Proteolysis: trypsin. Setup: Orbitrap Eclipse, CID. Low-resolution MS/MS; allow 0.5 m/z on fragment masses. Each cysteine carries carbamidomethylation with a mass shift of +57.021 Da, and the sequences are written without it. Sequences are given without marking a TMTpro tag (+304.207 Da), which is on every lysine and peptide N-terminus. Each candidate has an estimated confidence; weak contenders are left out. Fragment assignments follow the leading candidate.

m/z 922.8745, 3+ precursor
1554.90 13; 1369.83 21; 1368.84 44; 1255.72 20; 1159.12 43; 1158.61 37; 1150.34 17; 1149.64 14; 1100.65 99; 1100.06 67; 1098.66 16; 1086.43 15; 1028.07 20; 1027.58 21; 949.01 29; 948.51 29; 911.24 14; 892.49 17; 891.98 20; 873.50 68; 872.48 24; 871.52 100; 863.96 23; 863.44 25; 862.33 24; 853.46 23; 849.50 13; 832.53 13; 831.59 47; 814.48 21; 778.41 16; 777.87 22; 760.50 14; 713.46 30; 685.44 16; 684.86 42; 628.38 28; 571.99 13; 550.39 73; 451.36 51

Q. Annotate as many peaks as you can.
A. y1 451.36; y2 550.39; y3 713.46; y4 814.48; y5 871.52; y8 1098.66; b4 760.50; b5 831.59; b8 2+ 571.99; b9 1255.72; b9 2+ 628.38; b10 1368.84; b10 2+ 684.86; b11 1554.90; b11 2+ 777.87; b13 2+ 863.44; b14 2+ 891.98; b15 2+ 948.51; b17 2+ 1028.07; b19 2+ 1159.12; y5-H2O 853.46; y14-H2O 2+ 911.24; b18-H2O 2+ 1100.06; b19-H2O 2+ 1149.64; b5 isotope 832.53; y5 isotope 872.48; b10 isotope 1369.83

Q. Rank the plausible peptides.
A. TILQAPVDLLWNGGIGTYVK, probability 99%